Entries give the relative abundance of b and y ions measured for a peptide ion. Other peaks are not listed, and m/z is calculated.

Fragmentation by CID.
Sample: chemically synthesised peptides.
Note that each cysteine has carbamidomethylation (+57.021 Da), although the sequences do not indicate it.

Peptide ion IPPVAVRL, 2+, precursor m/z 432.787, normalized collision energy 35
132.102,1 y1
211.144,23 b2
279.192,1 y5++
288.203,1 y2
308.197,1 b3
327.719,22 y6++
367.240,2 b7++
376.245,100 y7++
387.271,1 y3
407.265,1 b4
458.309,4 y4
478.302,1 b5
557.377,2 y5
577.371,1 b6
654.430,82 y6
733.472,1 b7
751.482,1 y7

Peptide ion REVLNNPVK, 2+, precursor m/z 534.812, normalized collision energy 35
229.142,2 y4++
246.181,1 y2
249.655,1 b4++
286.151,2 b2
286.164,2 y5++
306.677,1 b5++
343.234,17 y3
363.698,27 b6++
385.219,5 b3
392.240,1 y7++
412.225,11 b7++
457.277,5 y4
461.759,2 b8++
498.303,9 b4
571.320,2 y5
612.346,13 b5
684.404,2 y6
726.389,100 b6
783.472,3 y7
823.442,1 b7
912.515,5 y8
922.510,40 b8

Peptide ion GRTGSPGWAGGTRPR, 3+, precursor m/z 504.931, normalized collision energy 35
158.092,2 b3++
175.119,10 y1
214.130,10 b2
230.119,2 b5++
265.164,1 y4++
272.172,20 y2
278.646,2 b6++
293.675,6 y5++
307.156,4 b7++
315.178,4 b3
322.185,16 y6++
357.704,31 y7++
372.199,6 b4
400.196,17 b8++
428.273,6 y3
435.714,23 b9++
450.744,18 y8++
459.231,26 b5
464.225,8 b10++
479.254,17 y9++
527.781,54 y10++
529.320,8 y4
543.260,4 b12++
556.284,4 b6
571.297,13 y11++
586.342,15 y5
599.807,44 y12++
613.305,81 b7
621.310,41 b13++
643.363,57 y6
650.331,100 y13++
669.837,14 b14++
714.401,29 y7
728.382,3 y14++
799.385,29 b8
870.422,7 b9
900.480,1 y8
927.443,2 b10
957.501,2 y9
984.465,1 b11
1085.512,1 b12

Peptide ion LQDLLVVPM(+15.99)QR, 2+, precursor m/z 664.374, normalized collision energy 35
242.150,3 b2
303.178,1 y2
323.671,1 y5++
357.177,8 b3
373.205,1 y6++
429.747,1 y7++
450.213,1 y3
470.261,8 b4
543.802,1 y9++
547.266,100 y4
583.345,19 b5
607.832,1 y10++
646.334,66 y5
682.413,28 b6
745.403,52 y6
781.482,41 b7
858.487,19 y7
878.535,1 b8
971.571,4 y8
1025.570,1 b9
1086.598,10 y9
1153.629,1 b10
1214.656,1 y10

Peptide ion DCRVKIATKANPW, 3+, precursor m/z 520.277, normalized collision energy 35
216.587,1 b3++
276.065,1 b2
514.798,1 y9++
531.234,29 b4
536.800,7 b9++
615.325,15 y5
629.340,100 b11++
642.383,14 y11++
659.329,85 b5
677.867,15 b12++
716.373,57 y6
722.398,4 y12++
772.413,6 b6
787.410,90 y7
843.451,3 b7
900.494,21 y8
944.498,2 b8
1028.589,1 y9
1072.593,1 b9
1127.657,1 y10
1143.630,1 b10
1257.673,1 b11
1283.758,1 y11

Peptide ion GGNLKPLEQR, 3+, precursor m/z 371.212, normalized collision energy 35
115.050,9 b2
152.092,1 y2++
175.119,4 y1
216.614,3 y3++
229.093,11 b3
235.640,3 b5++
273.156,7 y4++
284.166,2 b6++
303.178,21 y2
321.682,32 y5++
340.708,18 b7++
342.177,18 b4
385.730,48 y6++
405.229,4 b8++
432.220,28 y3
442.272,70 y7++
469.259,2 b9++
470.272,4 b5
499.293,100 y8++
527.804,2 y9++
545.304,4 y4
567.325,1 b6
642.357,10 y5
680.409,1 b7
770.452,1 y6
809.452,1 b8
883.536,1 y7

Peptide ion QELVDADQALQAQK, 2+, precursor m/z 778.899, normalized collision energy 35
258.108,11 b2
275.171,4 y2
346.208,25 y3
371.193,14 b3
393.727,1 y7++
451.241,1 y8++
470.261,15 b4
474.267,38 y4
544.273,3 y10++
585.288,8 b5
587.351,21 y5
593.807,4 y11++
650.349,11 y12++
656.325,9 b6
658.388,17 y6
771.352,15 b7
786.447,9 y7
899.411,5 b8
901.474,43 y8
970.448,6 b9
972.511,29 y9
1083.532,23 b10
1087.538,100 y10
1186.606,23 y11
1211.590,14 b11
1282.627,9 b12
1299.690,15 y12
1410.686,12 b13
1428.733,2 y13

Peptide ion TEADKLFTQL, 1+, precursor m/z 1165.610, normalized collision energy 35
361.208,1 y3
417.162,8 b4
508.277,1 y4
545.257,20 b5
621.361,2 y5
658.341,74 b6
749.456,20 y6
805.409,82 b7
864.483,12 y7
906.457,64 b8
935.520,31 y8
1034.515,100 b9
1064.562,1 y9

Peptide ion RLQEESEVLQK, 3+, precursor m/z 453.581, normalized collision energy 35
147.113,24 y1
194.631,1 y3++
244.166,11 y4++
264.150,7 b4++
270.192,19 b2
275.171,21 y2
308.687,6 y5++
328.672,68 b5++
352.203,46 y6++
372.188,44 b6++
388.255,60 y3
398.251,43 b3
416.724,13 y7++
436.709,65 b7++
481.245,7 y8++
486.243,70 b8++
487.324,88 y4
527.294,44 b4
542.785,58 b9++
545.275,3 y9++
601.817,5 y10++
606.815,85 b10++
616.366,58 y5
656.336,40 b5
703.398,100 y6
743.368,9 b6
832.441,5 y7
872.411,17 b7
961.484,1 y8
971.479,9 b8
1084.563,1 b9

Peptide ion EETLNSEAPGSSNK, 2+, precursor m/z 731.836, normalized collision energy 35
259.092,1 b2
261.156,1 y2
348.188,3 y3
360.140,2 b3
395.190,1 y8++
435.220,2 y4
438.707,1 y9++
473.224,2 b4
492.241,2 y5
495.728,1 y10++
552.270,2 y11++
587.267,3 b5
589.294,100 y6
602.794,7 y12++
660.331,34 y7
667.315,1 y13++
674.299,2 b6
789.374,11 y8
803.342,5 b7
874.379,17 b8
876.406,24 y9
971.432,1 b9
990.449,28 y10
1028.453,1 b10
1103.533,5 y11
1115.485,2 b11
1202.517,1 b12
1204.580,7 y12
1316.560,1 b13
1333.623,1 y13

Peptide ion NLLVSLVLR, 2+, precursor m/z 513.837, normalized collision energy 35
175.119,3 y1
228.134,28 b2
288.203,9 y2
294.197,1 y5++
341.218,63 b3
343.732,1 y6++
387.271,12 y3
400.274,2 y7++
440.287,35 b4
456.816,2 y8++
500.355,8 y4
527.319,3 b5
587.388,59 y5
640.403,5 b6
686.456,100 y6
739.471,6 b7
799.540,82 y7
852.555,4 b8
912.624,1 y8

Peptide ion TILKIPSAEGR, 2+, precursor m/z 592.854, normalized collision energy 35
175.119,1 y1
215.139,6 b2
232.140,4 y2
260.130,1 y5++
285.205,1 b5++
308.656,1 y6++
328.223,6 b3
361.183,1 y3
365.198,1 y7++
377.247,1 b7++
429.246,4 y8++
432.220,1 y4
456.318,11 b4
477.287,1 b9++
485.788,23 y9++
505.798,1 b10++
519.252,2 y5
542.330,1 y10++
569.402,38 b5
616.305,100 y6
666.455,1 b6
729.389,38 y7
753.487,1 b7
824.524,1 b8
857.484,14 y8
953.567,5 b9
970.568,8 y9
1010.588,1 b10
1083.652,1 y10

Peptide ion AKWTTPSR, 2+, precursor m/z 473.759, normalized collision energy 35
175.119,1 y1
200.139,23 b2
230.629,1 y4++
244.137,1 b4++
262.151,1 y2
281.153,1 y5++
343.187,1 b6++
359.204,11 y3
374.193,1 y6++
386.219,15 b3
438.240,8 y7++
460.251,12 y4
487.266,4 b4
561.299,36 y5
588.314,4 b5
685.367,1 b6
747.378,100 y6
772.399,1 b7

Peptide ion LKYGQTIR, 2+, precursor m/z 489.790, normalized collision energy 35
175.119,1 y1
231.639,1 b4++
242.186,15 b2
259.158,1 y4++
288.203,1 y2
369.201,1 y6++
389.251,2 y3
405.250,7 b3
433.248,16 y7++
462.271,1 b4
517.309,2 y4
574.331,18 y5
590.330,1 b5
691.377,1 b6
737.394,100 y6
804.461,2 b7
865.489,1 y7